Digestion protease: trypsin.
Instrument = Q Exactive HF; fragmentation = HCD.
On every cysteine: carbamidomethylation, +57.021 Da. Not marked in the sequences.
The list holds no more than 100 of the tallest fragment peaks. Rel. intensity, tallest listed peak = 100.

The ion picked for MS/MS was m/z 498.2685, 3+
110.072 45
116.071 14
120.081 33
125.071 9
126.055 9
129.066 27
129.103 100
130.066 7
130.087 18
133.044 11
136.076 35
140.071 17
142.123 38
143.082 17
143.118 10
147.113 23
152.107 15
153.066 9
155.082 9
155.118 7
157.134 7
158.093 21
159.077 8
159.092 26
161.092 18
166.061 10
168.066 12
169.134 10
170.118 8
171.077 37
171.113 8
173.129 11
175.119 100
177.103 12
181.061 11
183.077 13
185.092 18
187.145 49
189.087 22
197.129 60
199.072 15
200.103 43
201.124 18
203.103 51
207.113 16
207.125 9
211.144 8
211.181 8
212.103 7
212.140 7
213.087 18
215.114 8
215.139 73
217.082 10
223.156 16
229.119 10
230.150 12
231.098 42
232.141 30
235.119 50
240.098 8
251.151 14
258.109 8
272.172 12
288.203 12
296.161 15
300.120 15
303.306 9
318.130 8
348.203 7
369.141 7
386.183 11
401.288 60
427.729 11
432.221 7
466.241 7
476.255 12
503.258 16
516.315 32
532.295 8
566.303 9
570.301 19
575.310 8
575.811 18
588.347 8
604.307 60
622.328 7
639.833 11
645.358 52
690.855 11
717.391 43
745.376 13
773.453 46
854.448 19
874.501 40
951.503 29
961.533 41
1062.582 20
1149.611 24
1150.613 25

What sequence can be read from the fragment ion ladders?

The 3+ precursor ion, m/z 498.2685, has neutral mass 1491.784 Da.

With water plus a proton (19.018) as the starting point, the y ladder from the C-terminus reads:
y1 175.119: +156.101 = R
y2 288.203: +113.084 = L/I
y3 401.288: +113.085 = L/I
y4 516.315: +115.027 = D
y5 645.358: +129.043 = E
y6 773.453: +128.095 = K
y7 874.501: +101.048 = T
y8 961.533: +87.032 = S
y9 1062.582: +101.049 = T
y10 1149.611: +87.029 = S
Remaining mass between the last y ion and MH+: 343.18 = unidentified residues

Together the steps give {343.18}STSTKEDLLR, with each open stretch written as its mass. Each L may be isoleucine.

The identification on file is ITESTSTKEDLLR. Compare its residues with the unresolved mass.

Gap 343.18 -> ITE (343.174)
Total: 1491.778 Da calculated, 1491.784 Da from the precursor.

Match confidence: very strong
Interpreted peaks:
175.119	y1+
215.139	b2+
401.288	y3+
197.129	b2-H2O+
645.358	y5+
187.145	a2+
773.453	y6+
961.533	y8+
874.501	y7+
516.315	y4+
1150.613	y10+ M+1
1149.611	y10+
158.093	y1-NH3+
1062.582	y9+
300.120	internal TES-H2O
288.203	y2+
639.833	y11++
566.303	y10-H2O++
318.130	internal TES
575.310	y10++